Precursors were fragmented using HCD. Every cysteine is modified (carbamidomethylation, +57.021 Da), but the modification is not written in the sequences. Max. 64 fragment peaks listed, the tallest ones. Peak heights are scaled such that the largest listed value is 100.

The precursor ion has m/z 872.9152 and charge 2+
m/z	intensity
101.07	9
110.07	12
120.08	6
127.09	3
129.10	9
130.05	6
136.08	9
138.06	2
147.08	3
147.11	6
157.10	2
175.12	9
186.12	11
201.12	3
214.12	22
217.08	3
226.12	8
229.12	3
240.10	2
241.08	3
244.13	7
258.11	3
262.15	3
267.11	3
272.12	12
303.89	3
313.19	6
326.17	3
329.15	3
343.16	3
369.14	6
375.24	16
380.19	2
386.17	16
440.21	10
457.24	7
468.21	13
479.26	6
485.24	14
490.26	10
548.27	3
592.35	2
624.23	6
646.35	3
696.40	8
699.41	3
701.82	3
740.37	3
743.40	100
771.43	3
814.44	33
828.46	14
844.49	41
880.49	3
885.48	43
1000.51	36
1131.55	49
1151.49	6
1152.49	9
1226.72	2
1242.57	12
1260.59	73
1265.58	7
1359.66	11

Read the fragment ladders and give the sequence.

Precursor m/z = 872.9152, charge = 2+, neutral mass = 1743.816 Da.

y fragments, read from the C-terminus, starting with one water and one proton (19.018):
y1 175.12: +156.10 = R
y2 262.15: +87.03 = S
y3 375.24: +113.09 = L/I
y4 490.26: +115.02 = D
y(n) 646.35: +156.09 = possibly R, or G + V
y(n) 743.40: +97.05 = P
y(n) 814.44: +71.04 = A
y(n) 885.48: +71.04 = A
y(n) 1000.51: +115.03 = D
y(n) 1131.55: +131.04 = M
y(n) 1260.59: +129.04 = E
y(n) 1359.66: +99.07 = V
Last y ion to MH+: 385.16 = a gap, left open

Stepping through the b ions from the N-terminus, beginning from a proton (1.007):
b(n) 272.12: +271.11 = possibly D + R
b(n) 386.17: +114.05 = N
b(n) 485.24: +99.07 = V

The steps fix [271.11]NVEMDAAP[156.09]DLSR, where a mass stands for residues that they leave open. L is written for L/I.

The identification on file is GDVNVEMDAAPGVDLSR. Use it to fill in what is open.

GDV accounts for the 271.11 gap (calc. 271.117).
GV accounts for the 156.09 gap (calc. 156.090).
The whole peptide comes to 1743.810 Da, against 1743.816 measured.

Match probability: 99%
Annotation:
| m/z | ion |
|---|---|
| 129.10 | internal GV-CO |
| 157.10 | internal GV |
| 175.12 | y1 |
| 186.12 | internal VN-CO |
| 201.12 | internal LS |
| 214.12 | internal VN |
| 226.12 | internal APG |
| 229.12 | internal VE |
| 244.13 | a3 |
| 258.11 | internal DAA |
| 262.15 | y2 |
| 272.12 | b3 |
| 313.19 | internal VNV |
| 329.15 | internal DVN |
| 343.16 | internal NVE |
| 369.14 | b4-NH3 |
| 375.24 | y3 |
| 386.17 | b4 |
| 457.24 | a5 |
| 468.21 | b5-NH3 |
| 485.24 | b5 |
| 490.26 | y4 |
| 646.35 | y6 |
| 743.40 | y7 |
| 814.44 | y8 |
| 885.48 | y9 |
| 1000.51 | y10 |
| 1131.55 | y11 |
| 1242.57 | y12-H2O |
| 1260.59 | y12 |
| 1359.66 | y13 |